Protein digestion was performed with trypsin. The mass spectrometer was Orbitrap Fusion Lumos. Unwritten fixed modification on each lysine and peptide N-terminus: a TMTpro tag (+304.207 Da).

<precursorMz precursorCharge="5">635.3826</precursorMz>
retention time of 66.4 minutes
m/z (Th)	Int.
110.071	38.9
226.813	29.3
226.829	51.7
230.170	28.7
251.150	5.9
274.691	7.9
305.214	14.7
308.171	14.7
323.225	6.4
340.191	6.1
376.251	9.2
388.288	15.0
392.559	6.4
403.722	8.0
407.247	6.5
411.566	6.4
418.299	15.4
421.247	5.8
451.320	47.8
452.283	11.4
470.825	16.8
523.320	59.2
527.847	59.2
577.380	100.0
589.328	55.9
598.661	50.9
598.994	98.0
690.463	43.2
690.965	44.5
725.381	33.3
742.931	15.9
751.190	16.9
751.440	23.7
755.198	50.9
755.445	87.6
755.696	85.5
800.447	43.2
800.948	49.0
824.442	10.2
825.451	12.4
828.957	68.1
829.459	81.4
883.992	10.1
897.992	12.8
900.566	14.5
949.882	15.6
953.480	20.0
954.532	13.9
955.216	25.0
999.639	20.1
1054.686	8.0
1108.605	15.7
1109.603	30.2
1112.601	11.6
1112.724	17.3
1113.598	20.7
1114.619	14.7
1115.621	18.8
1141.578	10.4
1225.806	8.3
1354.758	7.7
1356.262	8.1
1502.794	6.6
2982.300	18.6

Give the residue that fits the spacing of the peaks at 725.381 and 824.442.
The gap equals 99.061 and corresponds to valine (V), which has a residue mass of 99.068.

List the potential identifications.
FDGTVEVKDGHLIVNGKK [0.99]

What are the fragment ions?
110.071 imm H, 305.214 cleaved tag, 308.171 internal GHL, 451.320 y1, 452.283 b1, 470.825 y3++, 527.847 y4++, 577.380 y5++, 598.661 b11+++, 598.994 b11+++ isotope, 690.463 y7++, 690.965 y7++ isotope, 725.381 b4, 742.931 b8++, 800.447 b9++, 800.948 b9++ isotope, 824.442 b5, 828.957 b10++, 829.459 b10++ isotope, 1054.686 y4, 1108.605 b15-NH3++

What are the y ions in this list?
y1, y3, y4, y5 and y7.

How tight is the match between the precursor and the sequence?
The error is +0.1 ppm, given a calculated m/z of 635.3825.

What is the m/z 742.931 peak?
The signal at m/z 742.931 corresponds to b8++, namely the first 8 residues (FDGTVEVK), charge 2+.

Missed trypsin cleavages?
2, after K8 and K17.